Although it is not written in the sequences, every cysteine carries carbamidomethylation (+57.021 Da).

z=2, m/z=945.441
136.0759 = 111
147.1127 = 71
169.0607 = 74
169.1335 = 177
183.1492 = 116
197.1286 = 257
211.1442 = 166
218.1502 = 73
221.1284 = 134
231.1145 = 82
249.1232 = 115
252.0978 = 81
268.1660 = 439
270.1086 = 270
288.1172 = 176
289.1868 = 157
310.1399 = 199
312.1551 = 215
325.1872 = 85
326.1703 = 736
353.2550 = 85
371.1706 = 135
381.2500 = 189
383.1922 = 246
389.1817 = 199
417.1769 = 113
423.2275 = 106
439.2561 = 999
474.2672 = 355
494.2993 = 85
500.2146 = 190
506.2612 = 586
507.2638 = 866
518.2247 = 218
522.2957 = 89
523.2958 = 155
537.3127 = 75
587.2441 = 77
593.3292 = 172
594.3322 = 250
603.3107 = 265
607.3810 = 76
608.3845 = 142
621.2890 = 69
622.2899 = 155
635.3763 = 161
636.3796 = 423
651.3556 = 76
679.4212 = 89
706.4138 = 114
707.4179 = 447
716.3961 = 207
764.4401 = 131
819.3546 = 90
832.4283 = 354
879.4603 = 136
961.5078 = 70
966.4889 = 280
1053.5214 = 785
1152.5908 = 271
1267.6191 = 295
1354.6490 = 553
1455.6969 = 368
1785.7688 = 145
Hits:
1. EGTFTSDVSSYLEGQAAK, 99%
Monoisotopic mass: 1888.8691 Da
Protein match: Pro-glucagon (Gcg, P55095)
Protein positions: 100-117
Organism: Mus musculus
Matched peaks: 136.0759 (Y immonium), 147.1127 (y1+), 169.0607 (b2-H2O+), 218.1502 (y2+), 270.1086 (b3-H2O+), 288.1172 (b3+), 289.1868 (y3+), 417.1769 (b4-H2O+), 474.2672 (y5+), 518.2247 (b5-H2O+), 603.3107 (y6+), 716.3961 (y7+), 819.3546 (b8-H2O+), 879.4603 (y8+), 966.4889 (y9+), 1053.5214 (y10+), 1152.5908 (y11+), 1267.6191 (y12+), 1354.6490 (y13+), 1455.6969 (y14+)

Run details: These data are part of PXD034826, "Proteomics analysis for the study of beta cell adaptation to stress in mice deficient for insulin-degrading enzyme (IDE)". The origin of the sample is Mus musculus. The sample: strain: NOD; material: pancreatic islets. For digestion, trypsin was used. For these measurements the instrument was timsTOF. Fragments with a clear isotope pattern were recalculated as singly charged ions.